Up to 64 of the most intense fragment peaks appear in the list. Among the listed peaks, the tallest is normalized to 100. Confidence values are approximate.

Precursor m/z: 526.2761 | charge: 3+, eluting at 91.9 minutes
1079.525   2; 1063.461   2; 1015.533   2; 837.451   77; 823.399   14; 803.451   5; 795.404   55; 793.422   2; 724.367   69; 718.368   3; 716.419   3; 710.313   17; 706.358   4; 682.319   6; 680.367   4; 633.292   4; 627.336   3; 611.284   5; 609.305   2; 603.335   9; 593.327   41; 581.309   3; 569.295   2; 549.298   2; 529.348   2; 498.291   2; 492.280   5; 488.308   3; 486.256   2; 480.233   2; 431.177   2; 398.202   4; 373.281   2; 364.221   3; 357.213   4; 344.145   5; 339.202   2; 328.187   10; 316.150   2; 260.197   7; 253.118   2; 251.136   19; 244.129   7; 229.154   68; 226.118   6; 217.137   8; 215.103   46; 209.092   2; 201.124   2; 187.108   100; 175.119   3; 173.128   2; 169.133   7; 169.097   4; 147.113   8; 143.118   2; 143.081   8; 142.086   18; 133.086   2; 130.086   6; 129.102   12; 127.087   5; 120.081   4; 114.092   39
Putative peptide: [Acetyl]-VDKIEM[Oxidation]SLDDIIK 0.90
Chemical formula: C68H117N15O25S; Matched intensity: 17%; Cleavages seen: 10 of 12; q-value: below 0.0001; Protein match: LD24793p (Ref1, Q9V3E7); Organism: Drosophila melanogaster; Observed mass: 1575.806 Da; Order not fixed by the main ion series: D2-I4
Peak assignments: a1 at 114.092, y1-H2O at 129.102, y1-NH3 at 130.086, b1 at 142.086, y1 at 147.113, y2 at 260.197, a3 at 357.213, y3 at 373.281, y4 at 488.308, b4 at 498.291, y5 at 603.335, b5 at 627.336, y6 at 716.419, y12 2+ at 718.368, y7 at 803.451, y9-CH4SO at 1015.533, y9 at 1079.525

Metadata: Taxonomy: Drosophila melanogaster. The proteins underwent trypsin digestion. Spectra from Q Exactive, fragmentation method HCD.